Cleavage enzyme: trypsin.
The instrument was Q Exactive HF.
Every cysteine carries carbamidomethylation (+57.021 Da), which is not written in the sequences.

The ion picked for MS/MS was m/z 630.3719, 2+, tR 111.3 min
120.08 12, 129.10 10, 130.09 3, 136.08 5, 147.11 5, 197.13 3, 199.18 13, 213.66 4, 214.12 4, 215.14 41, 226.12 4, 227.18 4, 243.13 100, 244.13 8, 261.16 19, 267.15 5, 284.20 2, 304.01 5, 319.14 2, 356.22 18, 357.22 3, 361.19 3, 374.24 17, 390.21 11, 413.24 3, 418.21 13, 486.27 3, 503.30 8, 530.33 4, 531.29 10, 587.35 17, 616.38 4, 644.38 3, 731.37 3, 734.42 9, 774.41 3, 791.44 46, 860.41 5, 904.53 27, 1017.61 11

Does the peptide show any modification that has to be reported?
No, there is none to report.

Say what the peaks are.
y1	147.11
y2	261.16
y3	374.24
y5	530.33
y6	587.35
y7	734.42
y8	791.44
y9	904.53
y10	1017.61
b2	243.13
b3	356.22
y1-H2O	129.10
y1-NH3	130.09
y3-NH3	357.22
y8-NH3	774.41
a2	215.14
internal II-CO	199.18
internal GGV	214.12
internal II	227.18
internal IIG	284.20
internal GFGG	319.14
internal FGGV	361.19
internal EIIG	413.24
imm. F	120.08

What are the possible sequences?
LEIIGFGGVINK (confidence 99%)

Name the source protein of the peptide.
Probable endolytic peptidoglycan transglycosylase RlpA (rlpA, A0ABN0B926), residues 188 to 199.

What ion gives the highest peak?
The peak at m/z 243.13 is assigned to b2, which represents the first 2 residues (LE), charge 1+.

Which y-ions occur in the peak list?
y1, y2, y3, y5, y6, y7, y8, y9 and y10.